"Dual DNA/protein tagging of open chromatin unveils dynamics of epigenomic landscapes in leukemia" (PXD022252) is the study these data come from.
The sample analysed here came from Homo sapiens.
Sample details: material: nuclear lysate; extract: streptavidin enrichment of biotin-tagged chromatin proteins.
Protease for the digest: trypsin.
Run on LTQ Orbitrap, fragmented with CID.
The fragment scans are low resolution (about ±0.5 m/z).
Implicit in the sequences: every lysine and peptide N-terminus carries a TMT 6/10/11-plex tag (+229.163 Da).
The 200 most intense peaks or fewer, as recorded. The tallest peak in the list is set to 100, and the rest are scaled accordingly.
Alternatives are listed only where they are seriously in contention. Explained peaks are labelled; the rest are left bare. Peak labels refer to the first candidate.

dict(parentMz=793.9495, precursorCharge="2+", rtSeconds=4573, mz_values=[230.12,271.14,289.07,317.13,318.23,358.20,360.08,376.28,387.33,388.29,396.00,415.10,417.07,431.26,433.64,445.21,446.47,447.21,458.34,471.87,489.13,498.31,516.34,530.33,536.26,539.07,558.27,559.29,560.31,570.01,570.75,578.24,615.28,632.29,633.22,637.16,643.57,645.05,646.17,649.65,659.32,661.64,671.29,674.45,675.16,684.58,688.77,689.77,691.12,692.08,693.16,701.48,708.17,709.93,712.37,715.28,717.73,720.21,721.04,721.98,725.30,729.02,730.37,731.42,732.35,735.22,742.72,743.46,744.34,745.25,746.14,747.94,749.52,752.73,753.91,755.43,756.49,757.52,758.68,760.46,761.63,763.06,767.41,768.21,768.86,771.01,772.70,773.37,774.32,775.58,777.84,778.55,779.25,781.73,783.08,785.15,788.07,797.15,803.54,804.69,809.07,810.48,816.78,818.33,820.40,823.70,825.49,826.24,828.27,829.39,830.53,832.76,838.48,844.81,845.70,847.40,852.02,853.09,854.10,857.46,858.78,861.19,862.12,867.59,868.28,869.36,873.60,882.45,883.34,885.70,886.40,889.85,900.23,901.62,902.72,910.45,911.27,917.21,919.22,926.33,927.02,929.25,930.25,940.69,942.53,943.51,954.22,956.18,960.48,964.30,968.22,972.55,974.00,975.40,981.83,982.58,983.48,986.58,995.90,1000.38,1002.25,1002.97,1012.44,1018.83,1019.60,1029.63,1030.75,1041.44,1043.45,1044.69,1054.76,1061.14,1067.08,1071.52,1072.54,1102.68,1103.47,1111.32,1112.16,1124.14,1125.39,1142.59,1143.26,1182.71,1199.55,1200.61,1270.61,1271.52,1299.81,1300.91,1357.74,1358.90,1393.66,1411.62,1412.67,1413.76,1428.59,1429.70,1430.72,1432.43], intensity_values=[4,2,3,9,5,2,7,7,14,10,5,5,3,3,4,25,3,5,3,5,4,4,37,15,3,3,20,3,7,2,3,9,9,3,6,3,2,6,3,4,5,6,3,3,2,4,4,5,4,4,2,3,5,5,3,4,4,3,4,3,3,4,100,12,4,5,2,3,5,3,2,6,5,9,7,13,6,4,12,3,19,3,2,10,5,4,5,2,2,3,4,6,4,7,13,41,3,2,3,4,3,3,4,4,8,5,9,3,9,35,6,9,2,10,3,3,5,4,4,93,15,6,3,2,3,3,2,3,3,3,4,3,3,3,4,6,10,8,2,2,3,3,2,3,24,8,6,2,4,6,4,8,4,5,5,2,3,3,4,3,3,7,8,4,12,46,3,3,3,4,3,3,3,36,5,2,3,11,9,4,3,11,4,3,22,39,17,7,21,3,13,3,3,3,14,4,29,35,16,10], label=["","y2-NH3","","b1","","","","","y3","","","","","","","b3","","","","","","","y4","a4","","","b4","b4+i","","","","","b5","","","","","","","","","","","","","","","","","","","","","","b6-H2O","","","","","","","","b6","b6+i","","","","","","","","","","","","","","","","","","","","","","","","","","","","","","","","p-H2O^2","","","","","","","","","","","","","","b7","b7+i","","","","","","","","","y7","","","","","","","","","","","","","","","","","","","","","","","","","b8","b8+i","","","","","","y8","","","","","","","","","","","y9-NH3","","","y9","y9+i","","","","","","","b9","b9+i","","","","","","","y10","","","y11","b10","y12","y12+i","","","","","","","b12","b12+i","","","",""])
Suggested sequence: SAGIGDVLEEVIR, very strong, 99%
Error: -2.1 ppm; Intensity explained: 44%; Taxon: Homo sapiens; Precursor neutral mass: 1585.884 Da; Termini: one end was not made by the enzyme; Order not shown by the fragments: V11-I12